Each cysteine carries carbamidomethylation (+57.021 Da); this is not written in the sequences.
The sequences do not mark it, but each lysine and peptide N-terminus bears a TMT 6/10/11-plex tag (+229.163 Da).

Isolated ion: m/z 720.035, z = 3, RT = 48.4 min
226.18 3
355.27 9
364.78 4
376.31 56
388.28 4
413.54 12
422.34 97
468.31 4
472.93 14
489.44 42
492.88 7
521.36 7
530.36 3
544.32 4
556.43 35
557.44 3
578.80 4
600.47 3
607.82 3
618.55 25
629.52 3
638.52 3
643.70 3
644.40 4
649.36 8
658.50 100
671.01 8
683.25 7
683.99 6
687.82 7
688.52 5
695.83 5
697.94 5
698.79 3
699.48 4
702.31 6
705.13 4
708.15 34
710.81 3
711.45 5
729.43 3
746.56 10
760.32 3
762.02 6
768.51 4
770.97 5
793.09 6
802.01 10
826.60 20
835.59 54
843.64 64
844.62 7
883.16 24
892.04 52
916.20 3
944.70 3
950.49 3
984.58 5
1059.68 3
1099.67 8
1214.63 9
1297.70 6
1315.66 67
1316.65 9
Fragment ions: y1 at 376.31, y2 at 489.44, y3 at 618.55, y4 at 746.56, y5 at 843.64, y5++ at 422.34, y6 at 944.70, y6++ at 472.93, y7 at 1059.68, y7++ at 530.36, y9++ at 638.52, y12++ at 802.01, b2 at 388.28, b4 at 556.43, b6 at 768.51, b8 at 984.58, b8++ at 492.88, b9 at 1099.67, b10 at 1214.63, b10++ at 607.82, b11 at 1315.66, b11++ at 658.50, b13++ at 770.97, b14++ at 835.59, b15++ at 892.04, y3-H2O at 600.47, y5-H2O++ at 413.54, b11-H2O at 1297.70, b11-H2O++ at 649.36, b12-H2O++ at 697.94, b13-H2O++ at 762.02, b15-H2O++ at 883.16, y5-NH3 or b14-H2O++ at 826.60, b4 isotope at 557.44, y5 isotope at 844.62, b11 isotope at 1316.65
Proposed sequence: ASPAPDDTDDTPQELK
Confidence: near certain, 99%
PTMs: only the fixed ones; Chemical formula: C86[13C]8H150N20[15N]2O35; Theoretical neutral mass: 2157.0843 Da; Matched intensity: 83%; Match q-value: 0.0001; Stretches of unproven order: A1-S2, P3-A4, P5-D6

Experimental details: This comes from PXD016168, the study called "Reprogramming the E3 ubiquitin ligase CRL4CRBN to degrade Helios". The sample originates from Homo sapiens. Experimental condition: run type: fraction series; strain: Jurkat; material: cells; health: T-cell acute lymphoblastic leukemia cell line; time: 4 hours; tmt channels: vehicle (DMSO) x3, ALV1 1 µM, ALV2 1 µM; fraction: 11. The digestion used trypsin. Instrument: Orbitrap Fusion Lumos, CID. Fragment tolerance: 0.5 m/z.